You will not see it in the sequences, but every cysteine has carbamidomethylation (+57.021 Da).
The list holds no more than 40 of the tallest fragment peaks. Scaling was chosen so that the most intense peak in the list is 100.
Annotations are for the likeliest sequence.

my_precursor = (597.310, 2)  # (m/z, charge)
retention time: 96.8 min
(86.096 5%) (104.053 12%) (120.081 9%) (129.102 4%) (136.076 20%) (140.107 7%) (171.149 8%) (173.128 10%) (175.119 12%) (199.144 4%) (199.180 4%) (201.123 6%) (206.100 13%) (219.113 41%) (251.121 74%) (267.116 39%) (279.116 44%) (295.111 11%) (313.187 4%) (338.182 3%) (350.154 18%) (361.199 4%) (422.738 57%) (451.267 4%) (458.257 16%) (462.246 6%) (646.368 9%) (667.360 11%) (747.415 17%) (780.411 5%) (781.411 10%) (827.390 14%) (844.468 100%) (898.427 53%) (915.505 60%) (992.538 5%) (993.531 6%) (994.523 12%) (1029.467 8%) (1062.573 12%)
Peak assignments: 104.053 (imm. M); 120.081 (imm. F); 175.119 (y1); 219.113 (FA internal); 251.121 (a2); 279.116 (b2); 350.154 (b3); 361.199 (y2); 422.738 (y6^2); 458.257 (y7^2); 462.246 (y3); 646.368 (y4); 747.415 (y5); 844.468 (y6); 915.505 (y7); 1062.573 (y8)
Rank 1: MFAPTK[+56.0262]TWR
Estimated probability: 90%
Not ruled out: nothing close
Molecular formula: C56H84N14O13S
Bonds covered: 8 of 8
Protein's organism: Homo sapiens
Residues whose order the peaks leave open: none

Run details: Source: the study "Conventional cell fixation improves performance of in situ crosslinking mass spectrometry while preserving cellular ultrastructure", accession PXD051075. Organisms in this study: Escherichia coli and Homo sapiens. Sample details: strain: A549; material: cells; treatment: 4% formaldehyde fixation; dose: 1 mM labeling reagent; time: 30 min labeling; medium: Ham's F-12K with 10% FBS. Proteins were cut into peptides with trypsin. Instrument = Orbitrap Eclipse; fragmentation = HCD.